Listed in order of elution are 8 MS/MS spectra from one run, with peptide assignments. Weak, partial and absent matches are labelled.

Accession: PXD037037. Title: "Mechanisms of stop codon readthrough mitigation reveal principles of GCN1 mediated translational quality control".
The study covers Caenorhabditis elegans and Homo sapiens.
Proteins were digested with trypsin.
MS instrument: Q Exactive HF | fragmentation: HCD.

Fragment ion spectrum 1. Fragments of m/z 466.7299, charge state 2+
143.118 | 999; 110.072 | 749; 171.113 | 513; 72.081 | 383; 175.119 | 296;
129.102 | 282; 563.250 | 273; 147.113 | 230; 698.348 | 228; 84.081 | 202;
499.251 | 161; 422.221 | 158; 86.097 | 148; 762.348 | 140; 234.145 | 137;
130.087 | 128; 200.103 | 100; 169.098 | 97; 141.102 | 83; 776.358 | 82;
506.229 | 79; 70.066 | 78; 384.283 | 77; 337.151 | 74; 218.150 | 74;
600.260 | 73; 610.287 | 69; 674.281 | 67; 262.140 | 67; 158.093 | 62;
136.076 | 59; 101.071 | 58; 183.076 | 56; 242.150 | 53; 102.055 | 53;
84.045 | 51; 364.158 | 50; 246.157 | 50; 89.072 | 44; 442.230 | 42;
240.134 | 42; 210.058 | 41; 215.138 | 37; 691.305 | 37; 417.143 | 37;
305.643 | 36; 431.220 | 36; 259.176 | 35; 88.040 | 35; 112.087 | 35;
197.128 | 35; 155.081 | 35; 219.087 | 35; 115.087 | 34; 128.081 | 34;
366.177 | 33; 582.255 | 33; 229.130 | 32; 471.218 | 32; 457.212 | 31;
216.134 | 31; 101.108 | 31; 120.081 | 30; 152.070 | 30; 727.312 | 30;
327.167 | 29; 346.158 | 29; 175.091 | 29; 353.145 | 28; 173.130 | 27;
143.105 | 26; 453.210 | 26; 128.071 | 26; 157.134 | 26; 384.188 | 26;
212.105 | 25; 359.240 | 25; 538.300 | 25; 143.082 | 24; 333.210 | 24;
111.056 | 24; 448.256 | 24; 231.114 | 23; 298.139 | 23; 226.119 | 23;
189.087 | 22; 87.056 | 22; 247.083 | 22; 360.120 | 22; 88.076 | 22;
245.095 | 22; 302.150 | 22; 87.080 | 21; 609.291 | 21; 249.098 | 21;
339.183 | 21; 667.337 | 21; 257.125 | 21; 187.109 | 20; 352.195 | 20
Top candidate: AVAQGPM(+15.99)DK (prob. 0.75) or AVAQGP(+15.99)MDK (prob. 0.20)
The peaks do not settle the modification site.
Peak assignments (top candidate): 143.118 a(2), 171.113 b(2), 72.081 Imm-V, 129.102 y(1)-18, 563.250 y(5), 147.113 y(1), 698.348 y(7)-64, 84.081 Imm-K-17, 499.251 y(5)-64, 762.348 y(7), 130.087 y(1)-17, 506.229 y(4), 70.066 Imm-P, 337.151 y(6)-18^2, 674.281 y(6)-17, 262.140 y(2), 101.071 Imm-Q, 242.150 b(3), 84.045 Imm-Q-17, 442.230 y(4)-64, 691.305 y(6), 417.143 GPM(+15.99)D internal, 88.040 Imm-D, 101.108 Imm-K, 346.158 y(6)^2, 360.120 PM(+15.99)D internal, 257.125 AQG internal, 352.195 b(4)-18

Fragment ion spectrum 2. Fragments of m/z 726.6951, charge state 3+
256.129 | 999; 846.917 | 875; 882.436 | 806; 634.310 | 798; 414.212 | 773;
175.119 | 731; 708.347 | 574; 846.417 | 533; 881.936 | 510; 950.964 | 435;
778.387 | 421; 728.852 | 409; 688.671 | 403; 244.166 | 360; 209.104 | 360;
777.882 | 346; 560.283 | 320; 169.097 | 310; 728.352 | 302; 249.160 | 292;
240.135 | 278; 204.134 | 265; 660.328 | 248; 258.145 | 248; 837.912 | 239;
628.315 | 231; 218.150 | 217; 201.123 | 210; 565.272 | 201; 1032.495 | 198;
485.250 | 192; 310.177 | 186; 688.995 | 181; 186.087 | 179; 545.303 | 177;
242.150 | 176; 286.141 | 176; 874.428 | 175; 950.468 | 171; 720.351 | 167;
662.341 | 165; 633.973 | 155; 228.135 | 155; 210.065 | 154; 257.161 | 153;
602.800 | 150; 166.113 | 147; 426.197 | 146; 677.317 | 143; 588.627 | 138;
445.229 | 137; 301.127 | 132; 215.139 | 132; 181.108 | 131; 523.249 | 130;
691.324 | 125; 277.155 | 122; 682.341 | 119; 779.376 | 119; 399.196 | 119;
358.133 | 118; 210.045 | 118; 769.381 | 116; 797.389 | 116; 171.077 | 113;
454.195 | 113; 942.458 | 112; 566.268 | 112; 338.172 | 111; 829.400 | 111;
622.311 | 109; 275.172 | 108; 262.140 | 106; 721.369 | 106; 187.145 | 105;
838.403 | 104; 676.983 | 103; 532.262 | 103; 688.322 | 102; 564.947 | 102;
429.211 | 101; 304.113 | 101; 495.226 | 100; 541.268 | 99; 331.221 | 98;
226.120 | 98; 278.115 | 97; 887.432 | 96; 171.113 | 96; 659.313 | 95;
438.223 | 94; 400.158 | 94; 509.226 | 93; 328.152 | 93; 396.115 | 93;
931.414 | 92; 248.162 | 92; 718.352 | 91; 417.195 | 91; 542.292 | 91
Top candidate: IYHAHVNHTAASPSTEERR at M+2 (prob. 0.99)
Peak assignments: 256.129 ASP internal, 846.917 y(15)^2 13C, 882.436 y(16)^2 13C, 414.212 b(3), 175.119 y(1), 846.417 y(15)^2, 881.936 y(16)^2, 950.964 y(17)^2 13C, 778.387 y(14)^2 13C, 728.852 y(13)^2 13C, 777.882 y(14)^2, 728.352 y(13)^2, 249.160 a(2), 837.912 y(15)-17^2, 1032.495 y(9), 485.250 b(4), 286.141 PST internal, 874.428 y(7), 950.468 y(17)^2, 720.351 precursor-17^3, 602.800 y(11)^2, 166.113 y(2)^2, 445.229 HAHV internal, 277.155 b(2), 769.381 y(14)-17^2, 622.311 b(5), 721.369 b(6), 429.211 y(7)-17^2, 331.221 y(2), 509.226 YHAH internal

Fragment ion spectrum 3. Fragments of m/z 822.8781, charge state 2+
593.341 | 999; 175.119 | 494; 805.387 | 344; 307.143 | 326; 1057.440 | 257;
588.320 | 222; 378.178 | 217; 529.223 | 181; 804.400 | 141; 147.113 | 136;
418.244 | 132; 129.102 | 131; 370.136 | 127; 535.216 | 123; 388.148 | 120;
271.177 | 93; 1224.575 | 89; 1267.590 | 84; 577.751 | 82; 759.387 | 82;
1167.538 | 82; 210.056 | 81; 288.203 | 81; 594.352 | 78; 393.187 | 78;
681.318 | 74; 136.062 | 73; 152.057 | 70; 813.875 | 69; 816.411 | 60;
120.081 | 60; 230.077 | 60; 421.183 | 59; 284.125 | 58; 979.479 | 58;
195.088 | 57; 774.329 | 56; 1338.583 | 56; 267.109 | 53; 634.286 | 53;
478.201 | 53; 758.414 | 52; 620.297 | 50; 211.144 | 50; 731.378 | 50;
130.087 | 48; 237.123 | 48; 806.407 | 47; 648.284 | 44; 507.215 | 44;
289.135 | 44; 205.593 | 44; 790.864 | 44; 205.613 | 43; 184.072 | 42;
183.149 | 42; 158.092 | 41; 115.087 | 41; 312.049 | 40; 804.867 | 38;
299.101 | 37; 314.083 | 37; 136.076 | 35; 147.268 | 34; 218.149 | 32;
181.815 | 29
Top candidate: PGEHGSTYGGNPLAC(+57.02)K (prob. 0.99)
Peak assignments: 307.143 y(2), 1057.440 b(11), 588.320 y(5), 378.178 y(3), 529.223 b(11)^2, 147.113 y(1), 129.102 y(1)-18, 1224.575 y(12), 1267.590 b(13), 577.751 b(12)^2, 759.387 y(7), 1167.538 y(11), 393.187 a(4), 681.318 y(13)^2, 813.875 precursor-18^2, 816.411 y(8), 421.183 b(4), 284.125 b(3), 979.479 y(9), 1338.583 b(14), 634.286 b(13)^2, 478.201 b(5), 130.087 y(1)-17, 648.284 b(7)-18, 289.135 y(2)-18, 136.076 Imm-Y

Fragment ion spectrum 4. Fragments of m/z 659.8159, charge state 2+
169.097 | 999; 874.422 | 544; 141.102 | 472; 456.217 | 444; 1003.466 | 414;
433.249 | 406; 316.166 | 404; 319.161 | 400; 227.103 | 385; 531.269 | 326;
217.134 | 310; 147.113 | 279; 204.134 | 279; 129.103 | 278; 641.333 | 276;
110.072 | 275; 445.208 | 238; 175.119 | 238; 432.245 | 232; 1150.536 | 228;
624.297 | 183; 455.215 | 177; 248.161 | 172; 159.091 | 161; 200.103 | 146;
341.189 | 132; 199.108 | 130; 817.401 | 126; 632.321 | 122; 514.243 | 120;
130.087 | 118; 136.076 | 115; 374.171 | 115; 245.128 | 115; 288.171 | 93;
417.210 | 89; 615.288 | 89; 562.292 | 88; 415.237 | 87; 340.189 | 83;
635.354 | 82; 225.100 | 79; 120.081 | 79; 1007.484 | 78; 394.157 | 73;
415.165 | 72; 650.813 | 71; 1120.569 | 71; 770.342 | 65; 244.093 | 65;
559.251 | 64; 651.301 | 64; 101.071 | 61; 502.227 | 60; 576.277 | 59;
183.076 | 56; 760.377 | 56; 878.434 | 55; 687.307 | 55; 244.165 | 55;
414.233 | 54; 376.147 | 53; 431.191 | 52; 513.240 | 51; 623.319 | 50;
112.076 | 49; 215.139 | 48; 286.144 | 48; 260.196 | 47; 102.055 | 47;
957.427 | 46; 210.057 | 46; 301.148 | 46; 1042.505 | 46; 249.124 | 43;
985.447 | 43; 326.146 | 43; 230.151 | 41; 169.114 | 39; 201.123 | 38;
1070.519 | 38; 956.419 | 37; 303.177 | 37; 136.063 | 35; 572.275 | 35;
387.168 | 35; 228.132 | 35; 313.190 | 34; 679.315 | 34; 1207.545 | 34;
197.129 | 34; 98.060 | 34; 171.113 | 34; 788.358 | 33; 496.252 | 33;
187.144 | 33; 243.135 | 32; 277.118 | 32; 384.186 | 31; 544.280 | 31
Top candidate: Q(+0.98)FPAVSPC(+57.02)QQR (prob. 0.30)
Peak assignments: 874.422 y(7), 445.208 b(4), 175.119 y(1), 374.171 b(3), 120.081 Imm-F, 650.813 precursor-18^2, 651.301 precursor-17^2, 101.071 Imm-Q, 513.240 y(9)-17^2, 102.055 a(1), 1042.505 y(9), 249.124 a(2), 303.177 y(2), 277.118 b(2), 544.280 b(5)

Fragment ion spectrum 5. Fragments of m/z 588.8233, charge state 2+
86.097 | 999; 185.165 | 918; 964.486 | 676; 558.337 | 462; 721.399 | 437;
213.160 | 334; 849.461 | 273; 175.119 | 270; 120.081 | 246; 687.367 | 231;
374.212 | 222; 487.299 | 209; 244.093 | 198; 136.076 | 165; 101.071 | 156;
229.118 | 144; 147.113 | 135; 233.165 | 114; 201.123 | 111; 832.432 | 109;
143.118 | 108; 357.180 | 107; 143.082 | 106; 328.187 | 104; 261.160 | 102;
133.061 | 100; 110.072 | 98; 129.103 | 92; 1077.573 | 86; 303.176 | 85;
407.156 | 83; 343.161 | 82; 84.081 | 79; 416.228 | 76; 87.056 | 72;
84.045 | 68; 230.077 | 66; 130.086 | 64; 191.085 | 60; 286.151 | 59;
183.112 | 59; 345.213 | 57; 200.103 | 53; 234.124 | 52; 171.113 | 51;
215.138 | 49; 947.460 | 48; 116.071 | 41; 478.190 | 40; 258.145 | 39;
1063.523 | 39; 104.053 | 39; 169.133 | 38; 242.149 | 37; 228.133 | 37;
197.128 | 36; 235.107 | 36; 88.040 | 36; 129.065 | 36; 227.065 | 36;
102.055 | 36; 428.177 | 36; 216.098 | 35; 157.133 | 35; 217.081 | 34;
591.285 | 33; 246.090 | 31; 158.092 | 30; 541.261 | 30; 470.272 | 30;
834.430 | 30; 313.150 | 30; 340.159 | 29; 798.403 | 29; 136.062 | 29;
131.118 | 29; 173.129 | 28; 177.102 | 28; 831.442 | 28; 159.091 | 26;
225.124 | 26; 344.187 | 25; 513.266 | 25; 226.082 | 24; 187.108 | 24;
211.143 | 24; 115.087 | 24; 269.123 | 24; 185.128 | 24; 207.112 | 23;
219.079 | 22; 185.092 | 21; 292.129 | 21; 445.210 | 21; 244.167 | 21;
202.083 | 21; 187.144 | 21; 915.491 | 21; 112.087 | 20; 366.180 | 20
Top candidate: VLDQYALAQR (prob. 0.99)
Peak assignments: 86.097 Imm-L/I, 185.165 a(2), 964.486 y(8), 558.337 y(5), 721.399 y(6), 213.160 b(2), 849.461 y(7), 175.119 y(1), 374.212 y(3), 487.299 y(4), 244.093 DQ internal, 136.076 Imm-Y, 101.071 Imm-Q, 229.118 LD internal, 201.123 LD-28 internal, 832.432 y(7)-17, 357.180 LDQ internal, 328.187 b(3), 1077.573 y(9), 303.176 y(2), 407.156 DQY internal, 84.045 Imm-Q-17, 286.151 y(2)-17, 200.103 AQ internal, 947.460 y(8)-17, 235.107 YA internal, 88.040 Imm-D, 216.098 DQ-28 internal, 157.133 AL-28 internal, 158.092 y(1)-17, 470.272 y(4)-17, 185.128 AL internal, 207.112 YA-28 internal, 292.129 QY internal, 112.087 Imm-R-17

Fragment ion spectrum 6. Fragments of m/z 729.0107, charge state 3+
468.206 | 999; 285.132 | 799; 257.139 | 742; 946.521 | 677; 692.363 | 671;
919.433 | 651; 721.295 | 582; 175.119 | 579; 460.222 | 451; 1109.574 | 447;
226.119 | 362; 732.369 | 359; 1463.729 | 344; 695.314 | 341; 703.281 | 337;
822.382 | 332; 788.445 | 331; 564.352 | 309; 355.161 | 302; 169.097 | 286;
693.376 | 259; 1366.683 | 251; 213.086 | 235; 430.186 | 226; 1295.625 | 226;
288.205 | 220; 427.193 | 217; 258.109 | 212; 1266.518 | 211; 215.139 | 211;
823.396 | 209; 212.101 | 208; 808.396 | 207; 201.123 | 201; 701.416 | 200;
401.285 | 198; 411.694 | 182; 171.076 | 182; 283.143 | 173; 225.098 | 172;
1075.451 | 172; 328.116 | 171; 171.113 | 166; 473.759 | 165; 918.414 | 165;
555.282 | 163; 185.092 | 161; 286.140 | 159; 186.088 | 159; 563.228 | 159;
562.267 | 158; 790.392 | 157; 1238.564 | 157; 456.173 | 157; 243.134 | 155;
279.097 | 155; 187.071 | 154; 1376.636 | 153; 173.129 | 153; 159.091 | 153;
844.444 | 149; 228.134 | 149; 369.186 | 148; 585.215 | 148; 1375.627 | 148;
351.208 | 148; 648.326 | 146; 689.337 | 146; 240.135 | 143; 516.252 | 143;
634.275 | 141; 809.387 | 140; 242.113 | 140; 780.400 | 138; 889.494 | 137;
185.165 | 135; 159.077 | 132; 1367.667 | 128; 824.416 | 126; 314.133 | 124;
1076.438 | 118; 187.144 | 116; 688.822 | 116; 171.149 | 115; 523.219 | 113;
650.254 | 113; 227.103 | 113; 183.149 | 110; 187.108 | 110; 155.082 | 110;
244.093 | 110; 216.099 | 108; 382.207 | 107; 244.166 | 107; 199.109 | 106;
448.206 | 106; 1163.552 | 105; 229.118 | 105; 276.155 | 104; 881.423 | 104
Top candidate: HFYDSAPAGEYGTSHYIIR at M+1 (prob. 0.99)
Peak assignments: 285.132 b(2), 257.139 a(2), 946.521 y(8), 721.295 b(6), 175.119 y(1), 1109.574 y(9), 226.119 PAG internal, 732.369 y(13)^2, 1463.729 y(13), 703.281 b(6)-18, 788.445 y(6), 564.352 y(4), 355.161 PAGE internal, 1366.683 y(12), 430.186 b(3)-18, 1295.625 y(11), 288.205 y(2), 258.109 AGE internal, 701.416 y(5), 401.285 y(3), 1075.451 b(10), 473.759 y(8)^2, 555.282 y(9)^2, 563.228 b(4), 351.208 y(5)^2, 648.326 y(11)^2, 240.135 APA internal, 889.494 y(7), 650.254 b(5), 448.206 b(3)

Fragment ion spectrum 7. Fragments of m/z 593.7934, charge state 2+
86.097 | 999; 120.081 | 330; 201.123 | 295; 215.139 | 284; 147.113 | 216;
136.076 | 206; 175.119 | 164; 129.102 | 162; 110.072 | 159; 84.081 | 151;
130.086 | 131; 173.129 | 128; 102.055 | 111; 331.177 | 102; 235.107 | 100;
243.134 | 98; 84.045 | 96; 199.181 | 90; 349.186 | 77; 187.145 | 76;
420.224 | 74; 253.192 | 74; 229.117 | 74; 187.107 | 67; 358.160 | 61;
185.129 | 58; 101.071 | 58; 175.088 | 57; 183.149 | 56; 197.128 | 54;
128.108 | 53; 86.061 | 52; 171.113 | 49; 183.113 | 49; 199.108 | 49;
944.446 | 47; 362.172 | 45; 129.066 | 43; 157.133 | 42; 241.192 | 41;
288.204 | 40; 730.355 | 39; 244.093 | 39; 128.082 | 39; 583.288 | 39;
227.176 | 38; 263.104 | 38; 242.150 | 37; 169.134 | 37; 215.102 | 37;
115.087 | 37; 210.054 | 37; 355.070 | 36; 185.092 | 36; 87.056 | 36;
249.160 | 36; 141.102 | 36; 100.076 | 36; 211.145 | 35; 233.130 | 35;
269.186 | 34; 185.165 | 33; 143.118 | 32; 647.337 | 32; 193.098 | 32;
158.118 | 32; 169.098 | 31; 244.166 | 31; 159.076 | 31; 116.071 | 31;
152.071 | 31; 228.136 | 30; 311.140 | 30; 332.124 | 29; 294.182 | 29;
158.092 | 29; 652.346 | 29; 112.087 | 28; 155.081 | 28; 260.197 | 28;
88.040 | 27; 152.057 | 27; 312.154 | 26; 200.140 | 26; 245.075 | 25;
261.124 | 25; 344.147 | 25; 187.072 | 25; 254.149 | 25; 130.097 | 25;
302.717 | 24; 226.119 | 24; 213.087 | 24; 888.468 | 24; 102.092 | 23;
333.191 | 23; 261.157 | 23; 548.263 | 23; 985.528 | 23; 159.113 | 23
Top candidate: LEDVFYAW(+15.99)K (prob. 0.75)
Peak assignments: 86.097 Imm-L/I, 120.081 Imm-F, 215.139 a(2), 147.113 y(1), 136.076 Imm-Y, 129.102 y(1)-18, 84.081 Imm-K-17, 130.086 y(1)-17, 102.055 Imm-E, 331.177 y(2)-18, 243.134 b(2), 84.045 Imm-E-18, 349.186 y(2), 420.224 y(3), 358.160 b(3), 944.446 y(7), 362.172 DVF internal, 730.355 y(5), 583.288 y(4), 88.040 Imm-D, 344.147 EDV internal

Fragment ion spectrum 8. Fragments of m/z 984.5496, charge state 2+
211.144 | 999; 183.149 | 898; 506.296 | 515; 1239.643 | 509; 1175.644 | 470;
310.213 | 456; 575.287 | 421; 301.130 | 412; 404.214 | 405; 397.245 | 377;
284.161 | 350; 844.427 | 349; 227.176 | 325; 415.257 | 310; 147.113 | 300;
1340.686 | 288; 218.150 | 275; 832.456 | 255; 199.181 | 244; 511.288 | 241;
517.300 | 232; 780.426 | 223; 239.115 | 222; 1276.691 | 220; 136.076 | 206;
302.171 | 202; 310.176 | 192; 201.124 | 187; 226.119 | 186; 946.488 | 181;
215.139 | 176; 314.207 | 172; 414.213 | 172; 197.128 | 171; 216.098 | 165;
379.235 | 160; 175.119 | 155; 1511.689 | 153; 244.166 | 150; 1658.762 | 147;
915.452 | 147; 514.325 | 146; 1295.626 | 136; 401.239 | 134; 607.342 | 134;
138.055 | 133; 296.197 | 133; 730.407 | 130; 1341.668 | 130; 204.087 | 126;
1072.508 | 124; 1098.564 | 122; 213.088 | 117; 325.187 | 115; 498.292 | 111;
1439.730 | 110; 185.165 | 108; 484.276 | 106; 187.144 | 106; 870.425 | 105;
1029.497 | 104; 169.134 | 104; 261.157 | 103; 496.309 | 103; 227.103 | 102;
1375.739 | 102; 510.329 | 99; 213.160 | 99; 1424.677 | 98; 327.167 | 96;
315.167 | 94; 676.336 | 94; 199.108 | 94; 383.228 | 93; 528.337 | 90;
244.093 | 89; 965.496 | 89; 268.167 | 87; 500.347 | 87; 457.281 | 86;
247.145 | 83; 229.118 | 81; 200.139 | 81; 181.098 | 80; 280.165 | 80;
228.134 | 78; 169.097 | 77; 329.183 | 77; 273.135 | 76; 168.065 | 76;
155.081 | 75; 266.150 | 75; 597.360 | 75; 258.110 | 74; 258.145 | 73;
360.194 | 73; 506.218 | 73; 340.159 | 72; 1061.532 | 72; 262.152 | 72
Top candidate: LISTLVTPLNAPATPSM(+15.99)PK at M+1 (prob. 0.90) or LISTLVTPLNAPATP(+15.99)SMPK at M+1 (prob. 0.10)
The peaks do not settle the modification site.
Peak assignments (top candidate): 1239.643 y(12), 1175.644 y(12)-64, 575.287 y(5), 397.245 b(4)-18, 284.161 IST-18 internal, 844.427 y(8), 227.176 b(2), 415.257 b(4), 147.113 y(1), 1340.686 y(13), 199.181 a(2), 511.288 y(5)-64, 780.426 y(8)-64, 1276.691 y(13)-64, 302.171 IST internal, 314.207 b(3), 244.166 y(2), 915.452 y(9), 401.239 STLV internal, 296.197 b(3)-18, 325.187 PLN internal, 1029.497 y(10), 510.329 b(5)-18, 676.336 y(6), 528.337 b(5), 500.347 a(5)